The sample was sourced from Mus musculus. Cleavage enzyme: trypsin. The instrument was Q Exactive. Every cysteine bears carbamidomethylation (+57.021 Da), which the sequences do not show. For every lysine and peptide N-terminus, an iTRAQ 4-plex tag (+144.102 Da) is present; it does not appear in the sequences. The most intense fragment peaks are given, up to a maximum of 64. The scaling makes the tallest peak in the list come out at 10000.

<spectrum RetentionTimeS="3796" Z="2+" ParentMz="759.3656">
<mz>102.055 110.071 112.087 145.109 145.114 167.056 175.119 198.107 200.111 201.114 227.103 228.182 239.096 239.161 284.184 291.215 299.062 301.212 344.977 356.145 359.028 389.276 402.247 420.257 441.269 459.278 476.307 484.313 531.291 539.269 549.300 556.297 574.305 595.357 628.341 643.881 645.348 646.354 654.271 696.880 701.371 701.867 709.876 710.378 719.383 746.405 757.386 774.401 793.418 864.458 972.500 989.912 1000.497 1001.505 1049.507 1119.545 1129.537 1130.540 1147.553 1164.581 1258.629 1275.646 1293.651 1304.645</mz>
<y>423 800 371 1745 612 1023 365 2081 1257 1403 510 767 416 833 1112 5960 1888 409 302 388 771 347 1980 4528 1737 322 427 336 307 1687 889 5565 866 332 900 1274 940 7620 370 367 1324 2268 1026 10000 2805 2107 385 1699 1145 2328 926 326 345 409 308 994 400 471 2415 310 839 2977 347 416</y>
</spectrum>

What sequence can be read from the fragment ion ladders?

The precursor appears at m/z 759.3656 with charge 2+; its neutral mass is 1516.717 Da.

Reading from the C-terminal end, the y series starts at water plus a proton (19.018):
y1 291.215: +272.197 = K(+144.10)
y2 420.257: +129.042 = E
y3 549.300: +129.043 = E
y4 646.354: +97.054 = P
y5 793.418: +147.064 = F
y6 864.458: +71.040 = A
Remainder from the last y ion to MH+: 653.27 = a gap that this step does not resolve

From a start of one proton (1.007), the b ions read from the N-terminal end:
b1 301.212: +300.205 = R with the terminal +144.10
b ion 654.271: +353.059 = a gap that this step does not resolve

Reading, N- to C-terminus: R<353.059>AFPEEK (unresolved stretches are given as masses).

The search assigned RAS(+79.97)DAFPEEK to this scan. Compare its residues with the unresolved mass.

AS(+79.97)D weighs 353.062, for the gap of 353.059.
The peptide's calculated mass is 1516.717 Da.

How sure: 99%
Annotated peaks: imm(E) 102.06, imm(R-NH3) 112.09, intact tag 145.11, int(PE) 227.10, y1 291.22, b1 301.21, int(PEE) 356.15, y2-H2O 402.25, y2 420.26, b3-H3PO4 441.27, y3-H2O 531.29, y3 549.30, b4-H3PO4 556.30, y4-H2O 628.34, y4 646.35, b4 654.27, precursor-H3PO4^2+ 710.38, b6-H3PO4 774.40, y5 793.42, y6 864.46, b8-H3PO4 1000.50, b8-H3PO4 M+1 1001.51, y9-H3PO4 1119.55, b9-H3PO4 1129.54, b9-H3PO4 M+1 1130.54